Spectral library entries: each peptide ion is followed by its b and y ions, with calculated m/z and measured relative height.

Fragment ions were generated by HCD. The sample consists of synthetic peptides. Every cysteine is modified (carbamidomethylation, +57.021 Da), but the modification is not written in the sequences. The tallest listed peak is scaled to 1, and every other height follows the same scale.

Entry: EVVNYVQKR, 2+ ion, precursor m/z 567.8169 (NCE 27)
175.1190   0.110 "y1"
229.1183   0.550 "b2"
303.2139   0.070 "y2"
328.1867   0.100 "b3"
347.2057   0.040 "y5²⁺"
404.2272   0.250 "y6²⁺"
431.2725   0.190 "y3"
442.2296   0.060 "b4"
453.7614   1.000 "y7²⁺"
503.2956   0.180 "y8²⁺"
530.3409   0.340 "y4"
605.2930   0.070 "b5"
693.4042   0.300 "y5"
704.3614   0.020 "b6"
807.4471   0.600 "y6"
906.5156   0.430 "y7"

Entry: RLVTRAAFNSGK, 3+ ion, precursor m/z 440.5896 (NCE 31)
147.1128   0.460 "y1"
204.1343   0.200 "y2"
270.1924   0.020 "b2"
291.1663   0.120 "y3"
313.7085   0.080 "b5²⁺"
369.2609   0.070 "b3"
384.7456   0.110 "b7²⁺"
405.2092   0.040 "y4"
458.2798   0.290 "b8²⁺"
476.2540   0.030 "y9²⁺"
515.3013   0.560 "b9²⁺"
525.7881   0.050 "y10²⁺"
552.2776   0.050 "y5"
558.8173   0.280 "b10²⁺"
582.3302   0.090 "y11²⁺"
587.3280   1.000 "b11²⁺"
623.3148   0.050 "y6"
694.3519   0.050 "y7"

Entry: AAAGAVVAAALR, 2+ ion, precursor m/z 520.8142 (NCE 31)
143.0815   0.340 "b2"
175.1190   0.140 "y1"
214.1186   0.140 "b3"
271.1401   0.300 "b4"
288.2030   0.050 "y2"
342.1772   0.330 "b5"
359.2401   0.080 "y3"
414.2585   0.030 "y9²⁺"
430.2773   0.200 "y4"
441.2456   0.190 "b6"
485.2956   0.020 "y11²⁺"
501.3144   0.600 "y5"
540.3140   0.060 "b7"
600.3828   1.000 "y6"
611.3511   0.020 "b8"
699.4512   0.580 "y7"
770.4883   0.180 "y8"
827.5098   0.390 "y9"
898.5469   0.240 "y10"

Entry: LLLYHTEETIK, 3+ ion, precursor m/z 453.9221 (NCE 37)
147.1128   0.980 "y1"
227.1754   0.560 "b2"
260.1969   0.280 "y2"
340.2595   0.020 "b3"
361.2445   0.270 "y3"
429.2218   0.950 "y7²⁺"
490.2871   0.200 "y4"
510.7535   0.230 "y8²⁺"
567.2955   0.090 "y9²⁺"
619.3297   0.300 "y5"
720.3774   1.000 "y6"
857.4363   0.580 "y7"
1020.4996   0.190 "y8"

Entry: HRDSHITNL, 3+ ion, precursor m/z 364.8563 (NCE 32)
132.1019   0.130 "y1"
246.1448   0.010 "y2"
248.6168   0.020 "b4²⁺"
317.1462   0.990 "b5²⁺"
373.6883   0.160 "b6²⁺"
409.1942   0.130 "b3"
424.2121   0.070 "b7²⁺"
481.2336   0.050 "b8²⁺"
496.2263   0.140 "b4"
633.2852   1.000 "b5"
746.3693   0.020 "b6"

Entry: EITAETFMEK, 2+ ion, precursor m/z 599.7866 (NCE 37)
147.1128   0.460 "y1"
243.1339   0.440 "b2"
276.1554   0.600 "y2"
407.1959   0.780 "y3"
554.2643   0.510 "y4"
655.3120   0.870 "y5"
784.3546   0.810 "y6"
855.3917   0.600 "y7"
956.4393   1.000 "y8"

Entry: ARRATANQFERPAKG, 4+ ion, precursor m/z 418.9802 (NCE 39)
192.6269   0.100 "b3²⁺"
204.1343   0.150 "y2"
228.1455   0.060 "b2"
275.1714   0.030 "y3"
278.6693   0.120 "b5²⁺"
314.1879   0.190 "b6²⁺"
329.1876   0.020 "y6²⁺"
371.2094   1.000 "b7²⁺"
372.2242   0.120 "y4"
384.2466   0.020 "b3"
434.5656   0.250 "b11³⁺"
435.2386   0.540 "b8²⁺"
466.9165   0.250 "b12³⁺"
490.5955   0.110 "b13³⁺"
508.7729   0.110 "b9²⁺"
528.3253   0.060 "y5"
533.2938   0.020 "b14³⁺"
559.2911   0.100 "y10²⁺"
573.2941   0.320 "b10²⁺"
627.3685   0.040 "b6"
657.3679   0.120 "y6"
699.8711   0.030 "b12²⁺"
741.4114   0.050 "b7"
804.4363   0.060 "y7"

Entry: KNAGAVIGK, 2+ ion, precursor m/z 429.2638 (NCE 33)
147.1128   1.000 "y1"
204.1343   1.000 "y2"
317.2183   0.724 "y3"
416.2867   0.172 "y4"
442.2408   0.241 "b5"
487.3239   0.138 "y5"
541.3093   0.483 "b6"
544.3453   0.414 "y6"
615.3824   0.448 "y7"
729.4254   0.621 "y8"

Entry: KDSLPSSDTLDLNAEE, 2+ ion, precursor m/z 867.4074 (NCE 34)
148.0604   0.446 "y1"
244.1292   0.784 "b2"
277.1030   0.216 "y2"
331.1612   0.122 "b3"
348.1401   0.108 "y3"
444.2453   0.878 "b4"
462.1831   0.068 "y4"
466.2220   0.095 "b9²⁺"
541.2980   0.054 "b5"
580.2775   0.162 "b11²⁺"
628.3301   0.149 "b6"
693.8410   0.041 "b13²⁺"
715.3621   0.135 "b7"
729.3596   0.257 "b14²⁺"
830.3890   0.324 "b8"
931.4367   0.284 "b9"
1044.5208   0.243 "b10"
1159.5477   1.000 "b11"
1272.6318   0.189 "b12"
1290.5696   0.041 "y12"
1386.6747   0.081 "b13"
1457.7118   0.041 "b14"

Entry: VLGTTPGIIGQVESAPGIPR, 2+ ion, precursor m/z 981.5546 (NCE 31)
175.1190   0.020 "y1"
213.1598   0.130 "b2"
270.1812   0.060 "b3"
272.1717   0.260 "y2"
371.2289   0.040 "b4"
385.2558   0.020 "y3"
442.2773   0.020 "y4"
472.2766   0.040 "b5"
527.2880   0.020 "y10²⁺"
539.3300   0.380 "y5"
610.3671   0.080 "y6"
626.3508   0.020 "b7"
697.3992   0.180 "y7"
739.4349   0.040 "b8"
745.9199   0.500 "y15²⁺"
796.4437   0.070 "y16²⁺"
826.4418   0.210 "y8"
852.5189   0.020 "b9"
925.5101   0.200 "y9"
1053.5687   0.110 "y10"
1110.5902   0.730 "y11"
1223.6743   0.580 "y12"
1336.7583   0.060 "y13"
1393.7798   0.100 "y14"
1490.8325   1.000 "y15"
1591.8802   0.090 "y16"
1749.9493   0.040 "y18"

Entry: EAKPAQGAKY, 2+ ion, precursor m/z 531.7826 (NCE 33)
182.0812   0.090 "y1"
201.0870   0.010 "b2"
310.1761   0.280 "y2"
313.1689   0.030 "b6²⁺"
329.1819   0.050 "b3"
341.6796   0.030 "b7²⁺"
367.6952   0.040 "y7²⁺"
381.2133   0.030 "y3"
431.7427   0.070 "y8²⁺"
438.2347   0.110 "y4"
441.2456   0.010 "b9²⁺"
467.2613   0.030 "y9²⁺"
497.2718   0.030 "b5"
566.2933   0.060 "y5"
625.3304   0.060 "b6"
637.3304   0.070 "y6"
682.3519   0.070 "b7"
734.3832   1.000 "y7"
753.3890   0.120 "b8"
862.4781   0.050 "y8"
881.4839   0.020 "b9"
933.5153   0.020 "y9"

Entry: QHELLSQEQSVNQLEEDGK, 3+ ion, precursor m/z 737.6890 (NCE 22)
147.1128   0.030 "y1"
198.0873   0.020 "b3²⁺"
204.1343   0.130 "y2"
266.1248   0.010 "b2"
311.1714   0.010 "b5²⁺"
319.1612   0.150 "y3"
354.6874   0.010 "b6²⁺"
395.1674   0.020 "b3"
418.7167   0.070 "b7²⁺"
448.2038   0.210 "y4"
466.7196   0.160 "y8²⁺"
483.2380   0.240 "b8²⁺"
508.2514   0.060 "b4"
516.2538   0.080 "y9²⁺"
547.2673   0.290 "b9²⁺"
559.7698   0.090 "y10²⁺"
577.2464   0.320 "y5"
590.7833   0.320 "b10²⁺"
621.3355   0.240 "b5"
623.7991   0.160 "y11²⁺"
640.3175   0.140 "b11²⁺"
688.3204   0.090 "y12²⁺"
690.3304   0.350 "y6"
697.3389   0.140 "b12²⁺"
708.3675   0.080 "b6"
752.3497   0.090 "y13²⁺"
761.3682   0.200 "b13²⁺"
795.8657   0.090 "y14²⁺"
817.9103   0.150 "b14²⁺"
818.3890   0.300 "y7"
836.4261   0.130 "b7"
852.4078   0.030 "y15²⁺"
882.4316   0.120 "b15²⁺"
932.4319   1.000 "y8"
946.9529   0.080 "b16²⁺"
965.4687   0.170 "b8"
1004.4664   0.100 "b17²⁺"
1031.5004   0.270 "y9"
1093.5272   0.100 "b9"
1118.5323   0.500 "y10"
1180.5593   0.050 "b10"
1246.5909   0.150 "y11"
1279.6277   0.070 "b11"
1375.6335   0.060 "y12"